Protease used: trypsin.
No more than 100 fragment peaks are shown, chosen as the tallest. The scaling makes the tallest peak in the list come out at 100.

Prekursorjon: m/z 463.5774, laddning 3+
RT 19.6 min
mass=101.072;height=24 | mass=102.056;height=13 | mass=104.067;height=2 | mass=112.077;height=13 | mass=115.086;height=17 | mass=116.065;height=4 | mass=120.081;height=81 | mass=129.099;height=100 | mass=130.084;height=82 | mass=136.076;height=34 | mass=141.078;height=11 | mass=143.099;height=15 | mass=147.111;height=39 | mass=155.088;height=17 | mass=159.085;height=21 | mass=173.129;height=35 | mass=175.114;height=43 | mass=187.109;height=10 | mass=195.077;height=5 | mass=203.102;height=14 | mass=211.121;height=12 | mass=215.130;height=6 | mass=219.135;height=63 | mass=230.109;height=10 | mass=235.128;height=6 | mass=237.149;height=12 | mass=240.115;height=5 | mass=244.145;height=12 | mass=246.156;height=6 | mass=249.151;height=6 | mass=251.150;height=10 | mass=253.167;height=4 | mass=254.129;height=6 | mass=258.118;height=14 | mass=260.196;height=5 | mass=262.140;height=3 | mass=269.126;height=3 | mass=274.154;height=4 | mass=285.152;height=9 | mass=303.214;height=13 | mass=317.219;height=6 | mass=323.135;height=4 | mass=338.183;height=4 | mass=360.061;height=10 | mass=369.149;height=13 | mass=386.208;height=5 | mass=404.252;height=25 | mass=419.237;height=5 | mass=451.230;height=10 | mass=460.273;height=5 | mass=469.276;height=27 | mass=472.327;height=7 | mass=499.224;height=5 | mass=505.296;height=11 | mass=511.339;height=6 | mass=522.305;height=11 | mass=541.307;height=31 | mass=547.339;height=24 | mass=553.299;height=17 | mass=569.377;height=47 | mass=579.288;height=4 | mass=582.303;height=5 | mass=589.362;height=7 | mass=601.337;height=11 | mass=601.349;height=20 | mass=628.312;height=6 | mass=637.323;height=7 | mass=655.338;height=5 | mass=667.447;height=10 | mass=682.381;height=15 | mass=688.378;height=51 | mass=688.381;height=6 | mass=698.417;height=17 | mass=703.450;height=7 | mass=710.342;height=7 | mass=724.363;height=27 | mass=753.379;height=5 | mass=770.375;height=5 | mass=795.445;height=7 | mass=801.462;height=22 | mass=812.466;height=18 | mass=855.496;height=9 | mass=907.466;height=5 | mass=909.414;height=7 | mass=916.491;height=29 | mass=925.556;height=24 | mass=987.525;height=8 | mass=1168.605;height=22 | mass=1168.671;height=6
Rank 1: TTQAADIFHSGIK (0.99)
Modified residues: none | Calculated mass: 1387.7096 Da | Backbone bonds with an ion: 10 of 12 | Observed mass: 1387.710 Da | Residues the ladder does not order: Q3-A4
Fragment annotation: 130.084: y1-NH3, 120.081: immonium F, 688.378: y6, 147.111: y1, 541.307: y5, 916.491: y8, 404.252: y4, 101.072: immonium Q, 1168.605: y11-H2O, 801.462: y7, 203.102: b2, 987.525: y9, 317.219: y3, 260.196: y2